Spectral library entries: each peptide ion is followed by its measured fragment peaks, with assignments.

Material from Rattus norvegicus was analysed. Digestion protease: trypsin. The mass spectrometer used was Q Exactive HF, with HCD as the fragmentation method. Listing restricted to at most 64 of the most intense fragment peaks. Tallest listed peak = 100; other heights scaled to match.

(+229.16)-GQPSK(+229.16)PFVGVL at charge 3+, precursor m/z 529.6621
102.0556/2
110.0716/7
120.0811/8 (imm(F))
132.1022/25 (y1)
136.0758/4
157.0975/13 (VG internal)
159.0917/4
170.0598/2
175.1193/3
217.0179/4
217.0569/2
217.1339/20 (PF-CO internal)
230.1706/28 (cleaved tag)
245.1287/17 (PF internal)
256.1660/3 (VGV internal)
287.1922/4 (b1)
304.2996/3
313.5325/2
316.2032/4
330.2712/3
343.2530/3
344.1974/6 (PFV internal)
373.2233/3
376.2755/14
387.2571/5 (y4)
401.2187/9 (PFVG internal)
415.2507/21 (b2)
430.2867/3
458.2819/10
464.8035/17
465.3109/10
469.7955/7 (b5-H2O^2+)
472.2933/4
472.7941/6
478.3013/8
478.8010/100 (b5^2+)
489.3612/4
500.2880/3 (PFVGV internal)
501.3271/6
509.3028/3
520.8496/8
531.3405/7
542.3464/3
556.8436/2
573.3224/2
573.8257/6
586.8646/18 (y9^2+)
599.3372/3 (b4)
600.3615/5
600.8627/38 (b7^2+)
616.3629/4
631.3854/3 (y6)
636.3999/14
649.8923/3
650.3967/21 (b8^2+)
656.9095/4
664.9058/3
678.4089/6
678.9073/84 (b9^2+)
688.3753/2
714.4440/10
728.4374/7 (b10^2+)
942.5648/3
1202.6986/2
Conf.: very high

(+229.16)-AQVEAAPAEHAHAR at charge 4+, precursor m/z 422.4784
102.0556/38 (imm(E))
110.0717/67 (imm(H))
112.0875/15 (imm(R-NH3))
115.0874/12
141.1029/18
156.0777/10
158.0927/12 (y1-NH3)
167.0817/10
169.0978/22
175.1191/82 (y1)
190.0535/78
192.0491/24
195.0774/18
216.7797/56
227.1043/10
230.1709/52 (cleaved tag)
247.1971/12
248.1812/8
262.1594/9
285.6935/23
296.1599/9 (y5^2+)
296.8188/10 (y8^3+)
298.1415/10 (PAE internal)
301.2076/23 (b1)
304.2868/8
317.6743/9
318.2342/16
322.1874/32
325.6903/10
357.2061/14
358.2090/15
367.2295/8
376.2761/100
381.2014/12
383.2137/17 (y3)
389.2041/10
389.7062/12
390.2050/35
396.2008/16 (y7^2+)
408.7333/24
413.2281/15
413.7346/21
414.7327/43
429.2667/90 (b2)
444.7268/79 (y8^2+)
454.2537/24 (y4)
454.9253/11
459.3141/17
473.3292/64
500.3420/11 (a3)
515.7610/10 (y10^2+)
523.3156/9
525.3138/9
528.3358/44 (b3)
570.3490/9
588.3577/33
591.3080/28 (y5)
652.3590/23
654.3576/36
657.3734/26 (b4)
720.3538/21 (y6)
728.4173/13 (b5)
791.3900/18 (y7)
888.4449/13 (y8)
Conf.: very high

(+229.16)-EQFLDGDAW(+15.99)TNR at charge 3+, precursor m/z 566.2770
101.0713/14 (imm(Q))
102.0559/9 (imm(E))
104.0535/6
110.0717/27
120.0812/100 (imm(F))
133.0433/9
136.0759/18
150.0586/20
173.0554/7 (DG internal)
175.1194/16 (y1)
216.0977/6 (TN internal)
217.1193/10
217.1462/10
229.1173/9 (LD internal)
230.0776/17
230.1704/37 (cleaved tag)
237.0909/15
248.1810/17
287.6403/12 (y4-H2O^2+)
288.0823/9 (DGD internal)
289.1626/6 (y2)
329.2401/8
343.1622/25
358.7250/7
359.2123/14 (b1)
376.2771/52
390.2104/25 (y3)
430.2894/13
481.2673/18
487.2717/69 (b2)
489.3598/19
515.3010/8
529.3531/6
532.7879/7
539.3395/6
546.7886/9
560.4014/11
574.2742/18 (y4-H2O)
579.3821/8
582.3020/10
592.2844/19 (y4)
606.3468/19 (a3)
610.8168/32
634.3409/76 (b3)
643.3982/6
651.8705/7
653.3580/6
663.3217/29 (y5)
667.3598/7
689.4435/20
690.4470/20
747.4284/11 (b4)
778.3517/6 (y6)
788.5007/6
789.5160/11
822.4134/7
835.3734/20 (y7)
862.4496/10 (b5)
913.4125/10
932.3840/6 (y8-H2O)
950.3973/27 (y8)
973.6177/6
984.4520/8
1034.5016/12 (b7)
Conf.: high

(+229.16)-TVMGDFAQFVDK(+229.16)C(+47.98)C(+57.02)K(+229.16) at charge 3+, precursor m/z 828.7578
101.0716/4 (imm(Q))
120.0811/19 (imm(F))
156.0768/6
227.1027/11
230.1704/39 (cleaved tag)
299.0875/10
313.2437/6
317.0991/4
330.2712/3
331.2185/5 (b1)
374.1710/12
376.2758/74 (y1)
398.1559/6
401.3058/3
430.2878/8 (b2)
440.7260/3
441.2345/10
473.3270/10
474.3380/3
476.2445/3
509.2604/5 (K(+229.16)C(+47.98) internal)
516.3371/3
522.7826/6 (y4^2+)
535.3082/4
536.3070/100 (y2)
545.3149/3
561.3289/6 (b3)
570.3819/24
580.2955/10 (y5^2+)
605.3250/3
629.8306/4 (y6^2+)
657.4156/7
671.3372/3
681.3386/6
687.3005/11 (y3)
698.4416/6
703.3641/4 (y7^2+)
716.4308/4
733.3758/22 (b5)
800.4205/3
801.4257/12
830.4460/4
867.5526/16
880.4454/11 (b6)
885.4875/5
899.4852/30 (b12^2+)
912.4977/4
921.0074/34
933.9967/15
951.4818/11 (b7)
968.5071/4
1000.0227/3
1000.5102/4
1014.0157/7
1014.5037/8
1044.5610/4 (y4)
1079.5393/14 (b8)
1159.5824/10 (y5)
1226.6060/7 (b9)
1240.7117/4
1241.7229/4
1258.6508/4 (y6)
1325.6764/4 (b10)
1440.7037/8 (b11)
Conf.: high

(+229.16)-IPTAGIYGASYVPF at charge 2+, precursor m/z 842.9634
101.0714/3
107.9673/6
120.0810/10 (imm(F))
133.0864/5
136.0637/3
136.0759/75 (imm(Y))
175.1192/4
197.1291/4 (VP internal)
217.1395/11
217.1674/14
221.0918/4 (YG internal)
230.0651/10
230.1701/20 (cleaved tag)
263.1391/100 (y2)
263.1712/4
272.1241/4
304.2922/5
315.1552/4
315.2607/6 (a1)
335.2141/4
343.1508/34
343.1991/3 (TAGI internal)
343.2530/16 (b1)
361.1511/13
376.2758/39
391.7527/10
447.3140/7
456.2346/19
473.2848/7
473.7868/8
475.3452/20
489.3596/5
501.7953/16
555.2958/5
562.3430/4
612.3934/4 (b4)
618.2960/6
619.3641/8
622.4137/11
669.4188/19 (b5)
702.4067/4
723.4581/9
731.3780/16
754.5023/4 (a6)
772.4415/3
773.4318/5
782.4990/39 (b6)
807.5594/3
824.5146/5
825.5405/9
945.5585/8 (b7)
1000.5652/3
1002.5881/9 (b8)
1073.6128/7 (b9)
1084.6178/6
1085.6199/6
1142.6443/18 (b10-H2O)
1160.6561/9 (b10)
1295.7156/4 (a11)
1305.6960/6 (b11-H2O)
1315.6742/4
1323.7290/11 (b11)
1324.7142/6
1422.7858/8 (b12)
Conf.: very high